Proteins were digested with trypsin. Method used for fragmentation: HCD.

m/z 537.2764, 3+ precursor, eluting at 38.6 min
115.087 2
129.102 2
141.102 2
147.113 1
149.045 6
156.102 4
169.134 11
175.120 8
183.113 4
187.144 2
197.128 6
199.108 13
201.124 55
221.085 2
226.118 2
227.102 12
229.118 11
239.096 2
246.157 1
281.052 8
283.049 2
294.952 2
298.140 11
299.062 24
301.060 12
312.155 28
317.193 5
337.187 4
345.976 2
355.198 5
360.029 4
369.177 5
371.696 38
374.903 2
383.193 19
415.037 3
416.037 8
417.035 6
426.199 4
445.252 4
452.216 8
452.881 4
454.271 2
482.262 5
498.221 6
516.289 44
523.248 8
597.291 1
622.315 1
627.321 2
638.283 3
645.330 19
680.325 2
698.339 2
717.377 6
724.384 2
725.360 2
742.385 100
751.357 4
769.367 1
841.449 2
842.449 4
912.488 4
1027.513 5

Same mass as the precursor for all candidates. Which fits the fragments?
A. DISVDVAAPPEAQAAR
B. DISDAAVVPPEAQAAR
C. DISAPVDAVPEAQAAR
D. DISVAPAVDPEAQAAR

Answer: C

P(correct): 99%
Matched peaks: y1 = 175.12; y2 = 246.16; y3 = 317.19; y4 = 445.25; y5 = 516.29; y6 = 645.33; y7 = 742.39; y7(2+) = 371.70; y8 = 841.45; y9 = 912.49; y10 = 1027.51; b2 = 229.12; b7 = 698.34; b8 = 769.37; y6-H2O = 627.32; y7-NH3 = 725.36; b3-H2O = 298.14; b4-H2O = 369.18; b7-H2O = 680.33; b8-H2O = 751.36; a2 = 201.12; int. PV-CO = 169.13; int. PV = 197.13; int. PE-CO = 199.11; int. PE = 227.10; int. PVD = 312.16; int. SAPV = 355.20; int. APVD = 383.19; int. PEAQ = 426.20; int. PVDAV = 482.26